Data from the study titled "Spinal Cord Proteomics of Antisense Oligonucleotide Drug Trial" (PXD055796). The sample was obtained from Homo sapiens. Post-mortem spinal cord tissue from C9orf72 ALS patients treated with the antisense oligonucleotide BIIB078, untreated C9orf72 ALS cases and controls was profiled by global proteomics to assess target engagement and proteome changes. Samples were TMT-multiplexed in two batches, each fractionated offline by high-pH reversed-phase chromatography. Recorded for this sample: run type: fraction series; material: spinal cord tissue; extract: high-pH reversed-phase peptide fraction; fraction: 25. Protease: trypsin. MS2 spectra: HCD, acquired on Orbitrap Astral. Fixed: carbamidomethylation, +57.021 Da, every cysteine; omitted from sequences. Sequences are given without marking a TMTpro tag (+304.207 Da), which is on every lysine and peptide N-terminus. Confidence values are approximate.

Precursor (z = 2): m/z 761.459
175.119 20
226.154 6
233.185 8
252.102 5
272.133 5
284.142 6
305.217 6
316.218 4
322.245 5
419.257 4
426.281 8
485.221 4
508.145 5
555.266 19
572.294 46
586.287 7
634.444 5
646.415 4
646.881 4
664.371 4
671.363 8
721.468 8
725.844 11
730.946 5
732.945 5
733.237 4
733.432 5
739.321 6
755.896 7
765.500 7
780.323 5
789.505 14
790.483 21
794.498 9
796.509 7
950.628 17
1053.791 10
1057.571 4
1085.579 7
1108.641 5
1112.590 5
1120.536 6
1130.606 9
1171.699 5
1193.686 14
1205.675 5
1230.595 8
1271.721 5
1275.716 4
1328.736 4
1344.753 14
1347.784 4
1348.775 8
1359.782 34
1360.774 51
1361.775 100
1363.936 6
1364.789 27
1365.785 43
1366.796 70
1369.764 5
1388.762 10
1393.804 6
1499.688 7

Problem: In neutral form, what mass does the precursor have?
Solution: From (m/z − 1.00728) × 2 we get 1520.903 Da.

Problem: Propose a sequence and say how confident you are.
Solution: NKVPWNR
How sure: good, 95%
Runners-up: none found

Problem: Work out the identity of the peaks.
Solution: 175.12 (y1), 272.13 (y2-NH3), 305.22 (whole tag), 419.26 (b1), 555.27 (y4-NH3), 572.29 (y4), 671.36 (y5), 950.63 (b3)